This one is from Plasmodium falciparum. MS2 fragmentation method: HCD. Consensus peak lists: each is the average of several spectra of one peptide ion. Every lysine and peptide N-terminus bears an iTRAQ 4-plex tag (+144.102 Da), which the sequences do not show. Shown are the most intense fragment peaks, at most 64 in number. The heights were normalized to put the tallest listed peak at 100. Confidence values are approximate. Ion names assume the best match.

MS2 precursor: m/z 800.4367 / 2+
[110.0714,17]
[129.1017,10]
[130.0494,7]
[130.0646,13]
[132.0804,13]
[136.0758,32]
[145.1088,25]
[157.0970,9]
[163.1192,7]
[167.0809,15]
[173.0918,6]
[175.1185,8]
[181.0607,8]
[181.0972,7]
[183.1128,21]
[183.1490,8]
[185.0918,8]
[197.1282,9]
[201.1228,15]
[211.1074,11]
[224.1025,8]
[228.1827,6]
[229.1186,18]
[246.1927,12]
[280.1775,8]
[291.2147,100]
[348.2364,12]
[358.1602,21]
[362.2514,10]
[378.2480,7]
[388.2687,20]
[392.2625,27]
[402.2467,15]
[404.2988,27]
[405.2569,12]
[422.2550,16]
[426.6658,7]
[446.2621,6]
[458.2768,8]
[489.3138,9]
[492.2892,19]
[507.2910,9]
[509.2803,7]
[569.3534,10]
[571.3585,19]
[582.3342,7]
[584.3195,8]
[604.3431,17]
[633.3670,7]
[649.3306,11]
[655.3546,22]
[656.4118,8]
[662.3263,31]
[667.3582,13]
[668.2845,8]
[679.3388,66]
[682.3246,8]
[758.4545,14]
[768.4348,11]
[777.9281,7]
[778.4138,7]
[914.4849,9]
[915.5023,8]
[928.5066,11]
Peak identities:
mz,ion
136.08,imm Y
145.11,whole tag
280.18,a1
291.21,y1
405.26,y2
492.29,y3
584.32,b3
655.35,y4
667.36,b4-H2O
768.43,y5
915.50,y6
Sequences that fit:
* YIYTFLYSNK 0.99
Mods: only the fixed ones
Elemental formula: C73[13C]6H114N14[15N]2O19